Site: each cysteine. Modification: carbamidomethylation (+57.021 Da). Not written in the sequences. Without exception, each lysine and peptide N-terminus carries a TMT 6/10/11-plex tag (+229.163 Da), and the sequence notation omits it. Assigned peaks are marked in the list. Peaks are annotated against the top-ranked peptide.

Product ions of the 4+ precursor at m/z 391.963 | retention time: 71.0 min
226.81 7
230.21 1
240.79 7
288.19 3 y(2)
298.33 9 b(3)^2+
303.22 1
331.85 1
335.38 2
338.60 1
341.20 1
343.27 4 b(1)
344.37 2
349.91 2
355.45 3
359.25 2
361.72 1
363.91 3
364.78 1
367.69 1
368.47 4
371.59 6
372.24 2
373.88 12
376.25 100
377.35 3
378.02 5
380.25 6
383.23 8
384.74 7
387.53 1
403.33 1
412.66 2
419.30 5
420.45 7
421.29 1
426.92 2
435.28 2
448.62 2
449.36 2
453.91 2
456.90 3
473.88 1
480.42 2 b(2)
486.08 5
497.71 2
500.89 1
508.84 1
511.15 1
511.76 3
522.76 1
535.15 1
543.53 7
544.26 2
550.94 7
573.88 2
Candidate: LHDM[Oxidation]LGPHMLR
How sure: leaning
Other possibilities: LHDMLGPHM[Oxidation]LR, doubtful
The doubt is over which residue is modified.
Species: Homo sapiens

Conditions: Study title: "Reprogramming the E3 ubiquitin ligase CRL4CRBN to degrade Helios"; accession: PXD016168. Sample: Homo sapiens. Sample conditions: run type: fraction series; strain: Jurkat; material: cells; health: T-cell acute lymphoblastic leukemia cell line; time: 4 hours; tmt channels: vehicle (DMSO) x3, ALV1 1 µM, ALV2 1 µM; fraction: 24. Proteolysis was carried out with trypsin. MS2 spectra: CID, acquired on Orbitrap Fusion Lumos. Fragments were measured at unit resolution, so match them within 0.5 m/z.